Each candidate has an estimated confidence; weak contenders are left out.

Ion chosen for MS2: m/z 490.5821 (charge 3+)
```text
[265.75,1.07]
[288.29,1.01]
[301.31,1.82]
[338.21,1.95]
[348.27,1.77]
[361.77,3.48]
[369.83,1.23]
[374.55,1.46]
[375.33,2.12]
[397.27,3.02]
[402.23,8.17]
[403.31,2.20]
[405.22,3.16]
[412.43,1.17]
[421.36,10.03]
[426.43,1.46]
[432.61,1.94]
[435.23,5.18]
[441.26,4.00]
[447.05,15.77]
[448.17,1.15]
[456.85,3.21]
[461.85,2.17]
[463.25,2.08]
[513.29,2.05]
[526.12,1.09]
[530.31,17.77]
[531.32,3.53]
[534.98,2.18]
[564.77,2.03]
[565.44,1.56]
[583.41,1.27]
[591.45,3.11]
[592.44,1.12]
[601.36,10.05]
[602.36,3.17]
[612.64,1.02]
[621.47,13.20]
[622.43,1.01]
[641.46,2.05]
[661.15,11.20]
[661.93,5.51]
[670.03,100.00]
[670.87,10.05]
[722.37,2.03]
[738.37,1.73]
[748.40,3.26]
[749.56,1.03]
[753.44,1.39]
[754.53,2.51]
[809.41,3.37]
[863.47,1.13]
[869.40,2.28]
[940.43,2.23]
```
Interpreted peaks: y3 = 402.23 | y4 = 530.31 | y5 = 601.36 | y6 = 748.40 | y7 = 863.47 | y9^2 = 564.77 | y10^2 = 621.47 | y11^2 = 670.03 | y11^3 = 447.05 | b6 = 722.37 | b6^2 = 361.77 | b7 = 869.40 | b7^2 = 435.23 | b8 = 940.43 | b9^2 = 534.98 | y4-NH3 = 513.29 | b8-H2O^2 = 461.85 | y11-H2O^2 or y11-NH3^2 = 661.15 | y3 iso1 = 403.31 | y4 iso1 = 531.32 | y5 iso1 = 602.36 | y6 iso1 = 749.56
Best candidate: MPLHQDFAQNIR (99%)
PTMs: none | Precursor mass error: -0.0 ppm | Intensity explained: 73% | Bond coverage: 8 of 11 | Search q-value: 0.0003 | Protein match: Probable cytosol aminopeptidase (pepA, Q600J3) | Residues: 382-393 | Protein's organism: Mesomycoplasma hyopneumoniae

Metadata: Organisms in this study: Mesomycoplasma hyopneumoniae 232 and Mycoplasma feriruminatoris. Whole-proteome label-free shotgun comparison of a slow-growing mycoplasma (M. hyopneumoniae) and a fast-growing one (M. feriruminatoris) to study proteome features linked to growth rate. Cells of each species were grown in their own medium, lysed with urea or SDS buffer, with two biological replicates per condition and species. Washed cell pellets lysed in urea or SDS (FASP) buffer, reduced, alkylated, digested with Lys-C then trypsin, C18 desalted; nanoLC C18 120 min gradient on LTQ-Orbitrap Velos Pro, positive DDA top-20 CID. Sample conditions: strain: 232; material: cells; medium: Hayflick medium without glucose with 0.5% sodium pyruvate; time: 48 h growth. For digestion, trypsin was used. The peptide ions were fragmented by CID; the mass spectrometer was LTQ Orbitrap Velos. Fragment masses are of low resolution, good to about 0.5 m/z.